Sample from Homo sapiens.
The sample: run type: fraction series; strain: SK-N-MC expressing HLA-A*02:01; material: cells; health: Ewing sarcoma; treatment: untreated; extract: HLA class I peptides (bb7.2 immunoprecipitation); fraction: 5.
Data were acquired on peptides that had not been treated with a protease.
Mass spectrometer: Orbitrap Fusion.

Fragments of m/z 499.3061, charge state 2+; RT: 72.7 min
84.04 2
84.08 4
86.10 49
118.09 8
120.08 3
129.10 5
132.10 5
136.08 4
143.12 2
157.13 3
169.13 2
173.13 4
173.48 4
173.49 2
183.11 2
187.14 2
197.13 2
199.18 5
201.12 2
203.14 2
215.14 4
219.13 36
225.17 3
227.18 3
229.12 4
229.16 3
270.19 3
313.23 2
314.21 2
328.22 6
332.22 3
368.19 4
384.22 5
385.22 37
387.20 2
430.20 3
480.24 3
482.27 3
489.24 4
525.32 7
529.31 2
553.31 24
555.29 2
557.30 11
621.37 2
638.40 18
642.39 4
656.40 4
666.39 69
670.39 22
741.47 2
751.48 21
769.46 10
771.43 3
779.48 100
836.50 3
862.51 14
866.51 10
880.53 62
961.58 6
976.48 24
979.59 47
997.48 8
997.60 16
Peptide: RIDPALLTV, 99%
PTMs: none
Error: +0.9 ppm
Matched intensity: 69%
Backbone bonds with an ion: 7 of 8
Source protein: Natural cytotoxicity triggering receptor 3 ligand 1 (NCR3LG1, Q68D85)
Species: Homo sapiens
Observed mass: 996.598 Da
Order not shown by the fragments: R1-I2
Assigned peaks: 118.09: y1, 219.13: y2, 332.22: y3, 270.19: b2, 385.22: b3, 482.27: b4, 553.31: b5, 666.39: b6, 779.48: b7, 880.53: b8, 201.12: y2-H2O, 314.21: y3-H2O, 368.19: b3-NH3, 862.51: b8-H2O, 525.32: a5, 638.40: a6, 751.48: a7, 997.60: prec, 187.14: int(LT-CO), 197.13: int(LT-H2O), 199.18: int(LL-CO), 215.14: int(LT), 227.18: int(LL), 229.12: int(ID), 328.22: int(LLT), 86.10: imm. L/I